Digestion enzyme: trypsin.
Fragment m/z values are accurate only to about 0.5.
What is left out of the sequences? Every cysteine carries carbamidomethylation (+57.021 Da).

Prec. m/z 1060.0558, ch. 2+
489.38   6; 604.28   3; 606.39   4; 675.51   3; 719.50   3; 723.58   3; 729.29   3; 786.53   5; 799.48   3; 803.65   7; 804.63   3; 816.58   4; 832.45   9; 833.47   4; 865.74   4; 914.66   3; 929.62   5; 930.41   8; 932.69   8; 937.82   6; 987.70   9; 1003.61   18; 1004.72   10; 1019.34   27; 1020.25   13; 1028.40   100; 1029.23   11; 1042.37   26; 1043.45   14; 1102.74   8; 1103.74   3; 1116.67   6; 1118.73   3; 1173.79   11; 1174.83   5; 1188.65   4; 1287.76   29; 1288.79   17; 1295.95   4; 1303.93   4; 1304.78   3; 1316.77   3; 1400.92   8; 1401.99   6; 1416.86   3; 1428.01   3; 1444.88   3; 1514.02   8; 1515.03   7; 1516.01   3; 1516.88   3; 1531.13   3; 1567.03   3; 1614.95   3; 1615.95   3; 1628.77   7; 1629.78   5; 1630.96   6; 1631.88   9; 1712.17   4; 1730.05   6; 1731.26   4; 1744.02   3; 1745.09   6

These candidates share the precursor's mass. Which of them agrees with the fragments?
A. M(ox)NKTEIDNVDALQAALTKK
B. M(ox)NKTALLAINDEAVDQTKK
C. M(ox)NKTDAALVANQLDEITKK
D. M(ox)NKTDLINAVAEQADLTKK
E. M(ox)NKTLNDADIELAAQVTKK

Chosen: D (M(ox)NKTDLINAVAEQADLTKK). The counts of b and y ions that match are 7 for A, 9 for B, 9 for C, 24 for D and 13 for E.

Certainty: confident, 99%
Assignments: 489.38 y4, 675.51 y6, 803.65 y7, 932.69 y8, 1003.61 y9, 1102.74 y10, 1173.79 y11, 1287.76 y12, 1400.92 y13, 1514.02 y14, 1730.05 y16, 865.74 y16(2+), 606.39 b5, 719.50 b6, 832.45 b7, 1116.67 b10, 1316.77 b12, 1444.88 b13, 1630.96 b15, 1744.02 b16, 786.53 y7-NH3, 914.66 y8-H2O, 1712.17 y16-H2O, 1416.86 a13, 833.47 b7 13C, 1004.72 y9 13C, 1103.74 y10 13C, 1174.83 y11 13C, 1288.79 y12 13C, 1401.99 y13 13C, 1515.03 y14 13C